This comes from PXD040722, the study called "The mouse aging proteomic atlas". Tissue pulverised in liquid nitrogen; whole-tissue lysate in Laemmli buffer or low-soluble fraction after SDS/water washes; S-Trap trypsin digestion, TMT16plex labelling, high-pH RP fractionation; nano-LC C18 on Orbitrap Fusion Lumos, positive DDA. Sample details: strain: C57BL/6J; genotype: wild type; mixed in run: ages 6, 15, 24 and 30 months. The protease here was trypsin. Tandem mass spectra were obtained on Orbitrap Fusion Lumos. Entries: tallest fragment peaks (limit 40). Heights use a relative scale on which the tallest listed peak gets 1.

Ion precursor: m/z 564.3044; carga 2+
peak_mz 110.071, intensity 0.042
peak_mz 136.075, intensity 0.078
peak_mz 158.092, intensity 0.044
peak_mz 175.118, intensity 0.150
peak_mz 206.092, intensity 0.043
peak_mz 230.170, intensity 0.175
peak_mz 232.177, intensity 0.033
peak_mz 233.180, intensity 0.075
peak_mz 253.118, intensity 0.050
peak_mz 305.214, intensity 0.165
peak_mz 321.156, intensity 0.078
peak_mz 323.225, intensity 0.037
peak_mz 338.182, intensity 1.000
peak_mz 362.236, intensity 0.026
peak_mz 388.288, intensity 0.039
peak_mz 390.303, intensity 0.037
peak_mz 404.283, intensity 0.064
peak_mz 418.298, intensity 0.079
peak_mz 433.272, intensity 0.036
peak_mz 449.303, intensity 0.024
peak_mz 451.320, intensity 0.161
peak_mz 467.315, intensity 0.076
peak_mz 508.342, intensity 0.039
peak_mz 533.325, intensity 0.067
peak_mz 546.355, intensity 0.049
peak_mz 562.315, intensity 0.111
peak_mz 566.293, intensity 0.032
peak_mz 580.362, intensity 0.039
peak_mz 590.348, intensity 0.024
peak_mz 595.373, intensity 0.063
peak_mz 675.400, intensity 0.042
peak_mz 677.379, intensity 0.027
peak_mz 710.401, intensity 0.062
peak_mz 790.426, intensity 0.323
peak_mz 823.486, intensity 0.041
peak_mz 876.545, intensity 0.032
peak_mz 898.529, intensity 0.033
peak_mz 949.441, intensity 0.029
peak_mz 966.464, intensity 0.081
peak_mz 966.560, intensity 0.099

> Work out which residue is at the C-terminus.
It is arginine (R).

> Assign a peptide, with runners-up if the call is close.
{"[TMTpro]-GAELDYR": "confident"}

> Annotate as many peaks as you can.
m/z 136.075: imm Y
m/z 158.092: y1-NH3+
m/z 175.118: y1+
m/z 305.214: intact tag
m/z 321.156: y2-NH3+
m/z 338.182: y2+
m/z 362.236: b1+
m/z 433.272: b2+
m/z 562.315: b3+
m/z 566.293: y4+
m/z 675.400: b4+
m/z 790.426: b5+